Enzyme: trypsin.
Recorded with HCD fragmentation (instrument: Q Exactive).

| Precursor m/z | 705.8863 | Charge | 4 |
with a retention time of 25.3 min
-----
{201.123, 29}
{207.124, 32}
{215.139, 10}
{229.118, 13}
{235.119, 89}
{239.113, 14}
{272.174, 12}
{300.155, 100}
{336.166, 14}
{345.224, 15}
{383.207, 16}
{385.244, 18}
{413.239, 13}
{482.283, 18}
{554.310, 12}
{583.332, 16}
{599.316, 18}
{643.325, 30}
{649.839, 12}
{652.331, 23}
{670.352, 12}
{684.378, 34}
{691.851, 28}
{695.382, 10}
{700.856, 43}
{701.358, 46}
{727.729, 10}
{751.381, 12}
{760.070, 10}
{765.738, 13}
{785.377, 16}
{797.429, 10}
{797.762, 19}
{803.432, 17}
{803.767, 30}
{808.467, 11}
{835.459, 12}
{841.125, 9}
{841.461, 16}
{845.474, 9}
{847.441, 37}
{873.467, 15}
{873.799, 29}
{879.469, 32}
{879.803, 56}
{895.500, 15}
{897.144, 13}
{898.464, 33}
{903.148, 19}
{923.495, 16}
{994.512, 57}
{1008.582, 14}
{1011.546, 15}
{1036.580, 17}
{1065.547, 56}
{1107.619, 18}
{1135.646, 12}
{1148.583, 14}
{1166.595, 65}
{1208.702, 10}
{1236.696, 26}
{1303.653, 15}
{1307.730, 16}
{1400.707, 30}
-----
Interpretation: LADLIDRPNVLVTPHTAFYTTHAVR (confidence 0.99)
Modified residues: none | Precursor mass error: +2.8 ppm | Backbone bonds with an ion: 17 of 24 | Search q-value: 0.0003 | Stretches of unproven order: D6-V10, L11-V12, A23-R25
Annotated peaks: 345.224 [y3], 482.283 [y4], 583.332 [y5], 684.378 [y6], 847.441 [y7], 994.512 [y8], 1065.547 [y9], 1166.595 [y10], 1303.653 [y11], 652.331 [y11^2+], 1400.707 [y12], 700.856 [y12^2+], 751.381 [y13^2+], 765.738 [y20^3+], 803.432 [y21^3+], 841.125 [y22^3+], 879.469 [y23^3+], 903.148 [y24^3+], 300.155 [b3], 413.239 [b4], 1107.619 [b10], 554.310 [b10^2+], 1148.583 [y10-H2O], 643.325 [y11-H2O^2+], 691.851 [y12-H2O^2+], 385.244 [a4], 201.123 [int VT], 207.124 [int PH-CO], 229.118 [int DL], 235.119 [int PH], 239.113 [int HT], 336.166 [int TPH], 701.358 [y12^2+ iso1], 803.767 [y21^3+ iso1], 841.461 [y22^3+ iso1], 879.803 [y23^3+ iso1]